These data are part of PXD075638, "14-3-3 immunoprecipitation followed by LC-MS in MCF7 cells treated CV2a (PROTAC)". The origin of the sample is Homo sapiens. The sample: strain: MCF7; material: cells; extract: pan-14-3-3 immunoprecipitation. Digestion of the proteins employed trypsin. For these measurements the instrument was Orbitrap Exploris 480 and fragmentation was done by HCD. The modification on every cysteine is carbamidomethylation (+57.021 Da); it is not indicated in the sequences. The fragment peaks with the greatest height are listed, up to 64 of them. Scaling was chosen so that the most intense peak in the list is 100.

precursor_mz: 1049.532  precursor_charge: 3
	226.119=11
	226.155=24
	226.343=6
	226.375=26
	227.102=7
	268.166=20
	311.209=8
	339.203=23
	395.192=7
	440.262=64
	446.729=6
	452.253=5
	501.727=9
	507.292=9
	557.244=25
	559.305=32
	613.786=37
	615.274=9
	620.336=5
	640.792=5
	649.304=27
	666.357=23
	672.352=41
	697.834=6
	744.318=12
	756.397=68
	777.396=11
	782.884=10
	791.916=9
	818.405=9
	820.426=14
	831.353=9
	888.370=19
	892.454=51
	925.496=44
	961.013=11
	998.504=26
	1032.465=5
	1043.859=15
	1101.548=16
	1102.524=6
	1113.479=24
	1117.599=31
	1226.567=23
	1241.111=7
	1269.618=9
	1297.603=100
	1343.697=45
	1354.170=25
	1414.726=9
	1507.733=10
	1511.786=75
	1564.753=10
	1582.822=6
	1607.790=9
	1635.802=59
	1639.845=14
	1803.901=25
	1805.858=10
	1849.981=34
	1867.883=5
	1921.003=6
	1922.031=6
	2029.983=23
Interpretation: REEAEESGPQLAPLGAPAPEPKPEPEPPAR [very strong]
Modifications: none
Monoisotopic mass: 3145.5680 Da
Explained intensity: 89%
Backbone bonds with an ion: 17 of 29
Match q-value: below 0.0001
Taxon: Homo sapiens
Residues whose order the peaks leave open: R1-E5, P9-Q10, P19-E20, P21-K22, P23-E24, P25-E26, P27-R30
Peak labels: {"int. PQ": 226.119, "int. PK": 226.155, "int. PE": 227.102, "int. PLG": 268.166, "int. PQL": 339.203, "int. PAPE": 395.192, "y4": 440.262, "y8^2": 446.729, "int. PEPK": 452.253, "int. PQLAP": 507.292, "b10^2": 557.244, "y10^2": 559.305, "b11^2": 613.786, "b5": 615.274, "int. PAPEPK": 620.336, "b12-NH3^2": 640.792, "b12^2": 649.304, "y6": 666.357, "y12^2": 672.352, "b13^2": 697.834, "b6": 744.318, "y14^2": 756.397, "y7-H2O": 777.396, "b15^2": 782.884, "y15^2": 791.916, "b16^2": 818.405, "y16^2": 820.426, "b7": 831.353, "b8": 888.370, "y8": 892.454, "y18^2": 925.496, "y19^2": 961.013, "precursor-NH3^3": 1043.859, "b10": 1113.479, "y10": 1117.599, "b11": 1226.567, "b24^2": 1241.111, "b12": 1297.603, "y12": 1343.697, "b26^2": 1354.170, "y13": 1414.726, "b14": 1507.733, "y14": 1511.786, "b15": 1564.753, "y15": 1582.822, "b16": 1635.802, "y16": 1639.845, "b18": 1803.901, "y18": 1849.981, "y19": 1921.003, "b20": 2029.983}